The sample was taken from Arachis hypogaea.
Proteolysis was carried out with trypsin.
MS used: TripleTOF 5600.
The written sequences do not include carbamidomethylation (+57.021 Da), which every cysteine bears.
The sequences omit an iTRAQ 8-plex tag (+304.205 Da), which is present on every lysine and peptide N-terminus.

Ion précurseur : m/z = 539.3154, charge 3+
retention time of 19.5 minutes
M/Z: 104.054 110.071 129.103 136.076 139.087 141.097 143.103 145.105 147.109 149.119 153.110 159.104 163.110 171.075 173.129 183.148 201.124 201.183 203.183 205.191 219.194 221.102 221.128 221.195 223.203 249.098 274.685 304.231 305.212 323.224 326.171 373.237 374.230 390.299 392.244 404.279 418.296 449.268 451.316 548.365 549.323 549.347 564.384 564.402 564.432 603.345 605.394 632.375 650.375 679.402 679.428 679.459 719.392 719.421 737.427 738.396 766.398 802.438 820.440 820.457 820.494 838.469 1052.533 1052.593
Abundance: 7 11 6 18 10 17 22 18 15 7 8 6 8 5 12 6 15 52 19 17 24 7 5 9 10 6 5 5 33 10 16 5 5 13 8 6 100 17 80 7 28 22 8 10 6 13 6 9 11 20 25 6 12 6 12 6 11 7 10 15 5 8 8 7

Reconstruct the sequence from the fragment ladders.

The precursor appears at m/z 539.3154 with charge 3+; its neutral mass is 1614.924 Da.

y ladder, starting at 19.018 for water plus a proton, read from the C-terminus:
y1 451.316: +432.298 = K(+304.21)
y2 564.402: +113.086 = L/I
y3 679.428: +115.026 = D
The last y ion falls 936.50 short of MH+, which corresponds to an unassigned stretch

Series: b; read from: N-terminus; start: a proton (1.007):
b1 418.296: +417.289 = L/I with the terminal +304.21
b2 549.347: +131.051 = M
b4 737.427: +188.080 = a gap, perhaps G + M, or S + T
b5 838.469: +101.042 = T

b 838.469 plus y 679.428 differs from the neutral mass plus two protons by 99.04 = V

These singly charged ions give only part of the sequence: LM[188.080]TVDLK. Each L may be isoleucine.

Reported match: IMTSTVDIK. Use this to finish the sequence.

TS accounts for the 188.080 gap (calc. 188.080).
Its calculated mass is 1614.948 Da, and the precursor gives 1614.924.

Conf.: 99%
Fragment ions: b1 at 418.30, y1 at 451.32, tag ion at 305.21, y3 at 679.43, b2 at 549.35, b5-H2O at 820.46, a1 at 390.30, b4-H2O at 719.39, b4 at 737.43, b3 at 650.38, y2 at 564.40, b3-H2O at 632.38, b5 at 838.47, M immonium at 104.05